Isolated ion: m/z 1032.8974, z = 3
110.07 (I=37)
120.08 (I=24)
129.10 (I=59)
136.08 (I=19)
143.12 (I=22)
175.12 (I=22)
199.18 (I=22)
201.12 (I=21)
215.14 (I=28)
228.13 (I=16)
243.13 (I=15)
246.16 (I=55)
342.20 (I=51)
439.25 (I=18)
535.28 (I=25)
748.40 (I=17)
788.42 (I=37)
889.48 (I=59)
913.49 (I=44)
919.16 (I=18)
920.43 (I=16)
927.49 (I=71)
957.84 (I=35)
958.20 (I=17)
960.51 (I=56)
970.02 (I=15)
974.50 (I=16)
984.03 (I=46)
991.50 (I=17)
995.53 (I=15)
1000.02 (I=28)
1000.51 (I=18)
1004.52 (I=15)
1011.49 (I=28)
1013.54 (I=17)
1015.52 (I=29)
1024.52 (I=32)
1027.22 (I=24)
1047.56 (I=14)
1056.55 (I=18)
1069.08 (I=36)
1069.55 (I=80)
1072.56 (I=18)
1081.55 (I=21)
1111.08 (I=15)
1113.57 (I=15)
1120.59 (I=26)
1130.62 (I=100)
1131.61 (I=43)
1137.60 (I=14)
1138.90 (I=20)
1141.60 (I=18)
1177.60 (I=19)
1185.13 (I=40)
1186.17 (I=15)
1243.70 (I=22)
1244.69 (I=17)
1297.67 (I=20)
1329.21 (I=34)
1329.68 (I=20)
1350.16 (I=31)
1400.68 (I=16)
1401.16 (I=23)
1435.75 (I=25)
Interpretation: LIDVSSIEKIFQIDDHIVAATSGLVADAR
Confidence: 99%
Close rivals: nothing close
Modifications: none
Calculated monoisotopic mass: 3095.6503 Da
Precursor error: +6.5 ppm
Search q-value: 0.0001
From protein: Proteasome subunit alpha (psmA, Q6M0L9)
Protein positions: 60-88
Observed mass: 3095.670 Da
Order not fixed by the main ion series: V4-I7, F11-D14, D15-H16, V18-A19, S22-D27
Peaks accounted for: 110.07 [H immonium]; 120.08 [F immonium]; 175.12 [y1]; 199.18 [a2]; 201.12 [int. SI]; 215.14 [int. IE-CO]; 243.13 [int. IE]; 246.16 [y2]; 342.20 [b3]; 748.40 [y15(2+)]; 788.42 [y8]; 889.48 [y9]; 919.16 [y26(3+)]; 927.49 [b16(2+)]; 960.51 [y10]; 984.03 [b17(2+)]; 991.50 [y19-NH3(2+)]; 1000.02 [y19(2+)]; 1013.54 [y11-H2O]; 1027.22 [prec-NH3(3+)]; 1047.56 [y20-H2O(2+)]; 1056.55 [y20(2+)]; 1069.08 [b19(2+)]; 1120.59 [y21(2+)]; 1130.62 [y12]; 1185.13 [y22(2+)]; 1243.70 [y13]; 1435.75 [y27(2+)]

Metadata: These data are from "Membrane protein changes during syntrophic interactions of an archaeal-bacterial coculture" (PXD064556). Species listed for the study: Nitratidesulfovibrio vulgaris str. Hildenborough and Methanococcus maripaludis S2. Sample details: treatment: monoculture; material: whole cells; medium: CCMA medium, anaerobic, 37 °C; time: stationary phase. Proteins were cut into peptides with trypsin. MS/MS on Orbitrap Exploris 480, fragmentation by HCD.